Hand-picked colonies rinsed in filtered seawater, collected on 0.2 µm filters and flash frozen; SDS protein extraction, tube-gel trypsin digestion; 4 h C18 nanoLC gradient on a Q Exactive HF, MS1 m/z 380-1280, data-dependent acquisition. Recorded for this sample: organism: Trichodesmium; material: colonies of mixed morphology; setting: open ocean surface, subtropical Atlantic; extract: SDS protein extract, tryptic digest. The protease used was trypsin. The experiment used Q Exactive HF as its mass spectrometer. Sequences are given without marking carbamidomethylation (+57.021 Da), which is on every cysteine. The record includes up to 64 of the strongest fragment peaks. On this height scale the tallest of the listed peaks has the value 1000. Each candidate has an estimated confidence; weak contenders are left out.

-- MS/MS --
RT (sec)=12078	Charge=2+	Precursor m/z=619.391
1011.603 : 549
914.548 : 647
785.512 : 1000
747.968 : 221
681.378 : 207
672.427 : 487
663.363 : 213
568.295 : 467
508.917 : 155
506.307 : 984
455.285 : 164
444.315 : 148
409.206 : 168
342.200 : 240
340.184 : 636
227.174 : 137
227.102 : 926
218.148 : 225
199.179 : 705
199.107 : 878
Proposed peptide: LLPELLDILAK
How sure: 99%
Modified residues: none
Monoisotopic mass: 1236.7693 Da
Intensity explained: 92%
Cleavages seen: 6 of 10
Measured neutral mass: 1236.767 Da
Order not fixed by the main ion series: L6-D7, A10-K11
Fragment annotation: 785.51 [y7], 506.31 [y9^2+], 227.10 [int PE], 199.11 [int PE-28], 199.18 [a2], 914.55 [y8], 340.18 [int LPE], 1011.60 [y9], 672.43 [y6], 568.30 [int PELLD], 342.20 [int LLD], 218.15 [y2], 681.38 [int PELLDI], 455.29 [int LLDI], 444.32 [y4], 227.17 [b2]